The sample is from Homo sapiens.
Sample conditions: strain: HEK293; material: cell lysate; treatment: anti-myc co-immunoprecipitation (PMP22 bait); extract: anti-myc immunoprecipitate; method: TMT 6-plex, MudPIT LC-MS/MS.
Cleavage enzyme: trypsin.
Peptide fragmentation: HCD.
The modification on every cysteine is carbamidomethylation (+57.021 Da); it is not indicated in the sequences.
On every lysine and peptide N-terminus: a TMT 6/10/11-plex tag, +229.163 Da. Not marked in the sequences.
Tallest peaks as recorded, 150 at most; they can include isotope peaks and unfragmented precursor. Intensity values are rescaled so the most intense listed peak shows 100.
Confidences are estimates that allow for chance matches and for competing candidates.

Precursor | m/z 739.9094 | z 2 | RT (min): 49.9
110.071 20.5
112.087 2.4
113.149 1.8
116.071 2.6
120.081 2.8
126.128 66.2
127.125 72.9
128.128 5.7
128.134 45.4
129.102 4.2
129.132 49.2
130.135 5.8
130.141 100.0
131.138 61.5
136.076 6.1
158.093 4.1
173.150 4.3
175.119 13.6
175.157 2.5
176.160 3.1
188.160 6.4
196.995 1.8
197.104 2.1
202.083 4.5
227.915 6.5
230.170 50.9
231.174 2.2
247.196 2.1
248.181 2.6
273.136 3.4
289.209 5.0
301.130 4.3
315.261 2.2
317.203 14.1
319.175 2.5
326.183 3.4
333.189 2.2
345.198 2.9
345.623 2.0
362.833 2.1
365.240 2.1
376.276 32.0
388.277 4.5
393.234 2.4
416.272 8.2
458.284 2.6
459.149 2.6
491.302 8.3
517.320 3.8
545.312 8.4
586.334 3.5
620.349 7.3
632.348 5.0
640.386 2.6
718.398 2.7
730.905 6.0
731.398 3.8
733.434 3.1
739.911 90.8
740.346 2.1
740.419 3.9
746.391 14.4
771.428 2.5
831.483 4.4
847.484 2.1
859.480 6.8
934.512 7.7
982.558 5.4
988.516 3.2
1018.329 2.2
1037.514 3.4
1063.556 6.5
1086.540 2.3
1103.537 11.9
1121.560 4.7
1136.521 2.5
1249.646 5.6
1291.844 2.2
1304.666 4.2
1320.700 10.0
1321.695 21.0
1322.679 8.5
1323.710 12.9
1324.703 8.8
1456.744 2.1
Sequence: SVESNIEDK [0.99]
Modified residues: only the fixed ones; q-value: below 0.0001; From protein: Breast cancer type 1 susceptibility protein (BRCA1, P38398); Location: 451-459; Precursor neutral mass: 1477.804 Da
Explained peaks: tag reporter (126.128), tag reporter (127.125), tag reporter (128.128), tag reporter (128.134), tag reporter (129.132), tag reporter (130.135), tag reporter (130.141), tag reporter (131.138), intact tag (230.170), intact tag isotope (231.174), a1 (289.209), b1 (317.203), y1 (376.276), a2 (388.277), b2 (416.272), y2 (491.302), a3 (517.320), b3 (545.312), y3 (620.349), b4 (632.348), a5 (718.398), precursor-H2O^2+ (730.905), y4 (733.434), precursor^2+ (739.911), precursor^2+ isotope (740.419), b5 (746.391), a6 (831.483), y5 (847.484), b6 (859.480), y6 (934.512), b7 (988.516), y7 (1063.556), b8-NH3 (1086.540), b8 (1103.537)